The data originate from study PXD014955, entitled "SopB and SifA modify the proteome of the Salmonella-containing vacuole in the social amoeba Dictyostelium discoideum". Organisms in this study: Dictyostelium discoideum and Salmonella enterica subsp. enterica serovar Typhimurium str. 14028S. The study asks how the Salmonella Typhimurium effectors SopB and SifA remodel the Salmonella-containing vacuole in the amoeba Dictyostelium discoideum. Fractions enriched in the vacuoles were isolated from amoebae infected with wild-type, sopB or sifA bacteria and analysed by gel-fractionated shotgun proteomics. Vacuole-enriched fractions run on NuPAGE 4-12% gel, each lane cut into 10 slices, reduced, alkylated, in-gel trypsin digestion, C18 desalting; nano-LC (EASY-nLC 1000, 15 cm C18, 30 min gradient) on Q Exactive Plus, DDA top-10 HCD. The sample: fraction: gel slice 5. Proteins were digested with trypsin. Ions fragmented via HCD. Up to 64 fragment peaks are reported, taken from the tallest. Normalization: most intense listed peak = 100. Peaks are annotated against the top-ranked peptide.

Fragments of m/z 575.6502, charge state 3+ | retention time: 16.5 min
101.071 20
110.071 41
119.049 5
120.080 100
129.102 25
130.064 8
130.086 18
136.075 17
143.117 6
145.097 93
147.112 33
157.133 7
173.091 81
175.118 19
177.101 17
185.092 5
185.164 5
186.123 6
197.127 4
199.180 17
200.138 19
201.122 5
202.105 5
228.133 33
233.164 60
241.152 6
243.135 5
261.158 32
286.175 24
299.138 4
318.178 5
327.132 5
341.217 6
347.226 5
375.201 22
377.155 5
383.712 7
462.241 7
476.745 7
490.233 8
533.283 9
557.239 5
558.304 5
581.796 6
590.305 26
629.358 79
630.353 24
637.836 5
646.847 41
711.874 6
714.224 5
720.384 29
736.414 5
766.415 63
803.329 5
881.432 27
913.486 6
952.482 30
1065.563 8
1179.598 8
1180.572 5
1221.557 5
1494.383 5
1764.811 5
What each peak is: 175.118: y1 +R, 318.178: y2 +E(me), 629.358: y5 +PTI, 766.415: y6 +H, 383.712: y6(2+), 881.432: y7 +D, 952.482: y8 +A, 476.745: y8(2+), 1065.563: y9 +L, 533.283: y9(2+), 1179.598: y10 +N, 590.305: y10(2+), 646.847: y11(2+) +L, 720.384: y12(2+) +F, 173.091: b2 +TA, 286.175: b3 +L, 375.201: y6-17(2+), 581.796: y10-17(2+), 637.836: y11-18(2+), 711.874: y12-17(2+), 145.097: a2, 200.138: int LN-28, 228.133: int LN, 233.164: int LF-28, 261.158: int LF, 341.217: int LNL, 110.071: imm H, 120.080: imm F
Match: TALFLNLADHPTIE(me)R
P(correct): 0.90
Modified residues: methylation on E14 | Elemental formula: C78H125N21O23 | Intensity explained: 73% | Backbone bonds with an ion: 11 of 14 | Protein: V-type proton ATPase subunit B (vatB, Q76NU1) | Taxon: Dictyostelium discoideum | Measured neutral mass: 1723.929 Da | Order taken from the database: T1-A2, P11-I13